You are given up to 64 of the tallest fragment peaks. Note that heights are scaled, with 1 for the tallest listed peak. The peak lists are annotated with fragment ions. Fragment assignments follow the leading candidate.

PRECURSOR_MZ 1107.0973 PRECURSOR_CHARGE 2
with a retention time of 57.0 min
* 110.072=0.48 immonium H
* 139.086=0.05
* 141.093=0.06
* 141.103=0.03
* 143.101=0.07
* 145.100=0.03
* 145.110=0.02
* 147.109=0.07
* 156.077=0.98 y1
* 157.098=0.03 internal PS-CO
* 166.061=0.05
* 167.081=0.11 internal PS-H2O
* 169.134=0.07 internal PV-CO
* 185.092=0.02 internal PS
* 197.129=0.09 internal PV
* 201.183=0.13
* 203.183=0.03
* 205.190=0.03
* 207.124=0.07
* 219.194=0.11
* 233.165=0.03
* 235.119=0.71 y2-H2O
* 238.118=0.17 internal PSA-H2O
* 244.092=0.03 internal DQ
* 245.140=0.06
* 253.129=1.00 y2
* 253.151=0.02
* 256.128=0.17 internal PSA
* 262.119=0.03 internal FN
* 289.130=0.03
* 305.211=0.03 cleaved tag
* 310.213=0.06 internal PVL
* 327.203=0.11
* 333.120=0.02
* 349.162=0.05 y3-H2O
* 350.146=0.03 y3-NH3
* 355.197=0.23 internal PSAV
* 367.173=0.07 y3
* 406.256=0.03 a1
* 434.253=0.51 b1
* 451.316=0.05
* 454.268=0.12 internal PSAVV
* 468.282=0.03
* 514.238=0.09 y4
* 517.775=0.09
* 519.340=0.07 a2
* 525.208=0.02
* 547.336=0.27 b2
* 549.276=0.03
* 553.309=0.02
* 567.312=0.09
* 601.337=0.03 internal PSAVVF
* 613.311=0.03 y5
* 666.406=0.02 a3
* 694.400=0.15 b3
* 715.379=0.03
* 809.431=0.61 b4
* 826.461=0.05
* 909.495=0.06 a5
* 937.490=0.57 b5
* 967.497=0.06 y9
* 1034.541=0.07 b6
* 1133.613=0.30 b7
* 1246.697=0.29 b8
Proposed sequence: (itraq8)-ELFDQPVLPSAVVFNPH
Posterior probability: 99%
Formula: C97[13C]7H157N24[15N]O28 | Error: -1.6 ppm | Explained intensity: 84% | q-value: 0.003 | Protein match: FACT complex subunit (PCOR1329_LOCUS72077, A0ABN9WZM5) | Observed mass: 2212.180 Da | Specificity: one end was not made by the enzyme | Order not shown by the fragments: P9-V12

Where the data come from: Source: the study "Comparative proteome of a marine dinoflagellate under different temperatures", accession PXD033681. Sample organism: Prorocentrum donghaiense. Digestion of the proteins employed trypsin. MS2 spectra: HCD, acquired on Q Exactive.